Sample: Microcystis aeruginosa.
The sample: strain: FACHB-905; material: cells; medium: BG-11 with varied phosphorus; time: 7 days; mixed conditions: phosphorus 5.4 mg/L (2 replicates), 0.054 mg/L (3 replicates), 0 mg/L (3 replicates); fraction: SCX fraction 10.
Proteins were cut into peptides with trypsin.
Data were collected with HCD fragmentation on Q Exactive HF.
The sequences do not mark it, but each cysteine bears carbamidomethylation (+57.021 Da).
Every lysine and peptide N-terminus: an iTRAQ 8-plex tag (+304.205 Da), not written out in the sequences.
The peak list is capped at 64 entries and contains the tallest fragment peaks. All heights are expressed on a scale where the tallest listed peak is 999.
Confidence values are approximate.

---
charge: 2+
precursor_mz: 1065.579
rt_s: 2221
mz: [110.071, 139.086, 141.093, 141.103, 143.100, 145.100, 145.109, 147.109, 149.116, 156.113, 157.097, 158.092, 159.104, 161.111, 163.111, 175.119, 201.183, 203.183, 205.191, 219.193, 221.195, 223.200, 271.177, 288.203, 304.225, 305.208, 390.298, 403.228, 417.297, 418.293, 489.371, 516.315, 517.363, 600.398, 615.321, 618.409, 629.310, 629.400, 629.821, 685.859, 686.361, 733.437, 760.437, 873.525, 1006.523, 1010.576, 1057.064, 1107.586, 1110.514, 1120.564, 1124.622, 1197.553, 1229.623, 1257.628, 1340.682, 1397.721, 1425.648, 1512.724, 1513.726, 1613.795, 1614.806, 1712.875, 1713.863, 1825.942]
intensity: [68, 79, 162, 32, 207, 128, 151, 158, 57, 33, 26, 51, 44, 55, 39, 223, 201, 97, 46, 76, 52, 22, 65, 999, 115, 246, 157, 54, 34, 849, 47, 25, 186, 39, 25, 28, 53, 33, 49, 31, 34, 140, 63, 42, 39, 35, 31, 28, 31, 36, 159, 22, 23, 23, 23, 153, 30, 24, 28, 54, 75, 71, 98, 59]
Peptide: IVTDGTDNHLMLLDLR [0.99]
Modified residues: only the fixed ones | Formula: C85[13C]7H156N25[15N]O29S | Matched intensity: 67% | Bond coverage: 14 of 15 | Source protein: Serine hydroxymethyltransferase (glyA, B0JPX8) | Protein positions: 309-324 | Observed mass: 2129.143 Da
Fragment assignments: y1+ 175.119, y2+ 288.203, y3+ 403.228, y4+ 516.315, y5+ 629.400, y6+ 760.437, y7+ 873.525, y8+ 1010.576, y9+ 1124.622, y11+ 1340.682, y12+ 1397.721, y13+ 1512.724, y14+ 1613.795, y15+ 1712.875, b1+ 418.293, b2+ 517.363, b3+ 618.409, b4+ 733.437, b7+ 1006.523, b8+ 1120.564, b9+ 1257.628, b9++ 629.310, b10++ 685.859, y1-NH3+ 158.092, y2-NH3+ 271.177, y9-NH3+ 1107.586, b3-H2O+ 600.398, b14-NH3+ 1825.942, a1+ 390.298, a2+ 489.371, precursor-NH3++ 1057.064, imm. H 110.071, tag ion 305.208, b10++ isotope 686.361, y13+ isotope 1513.726, y14+ isotope 1614.806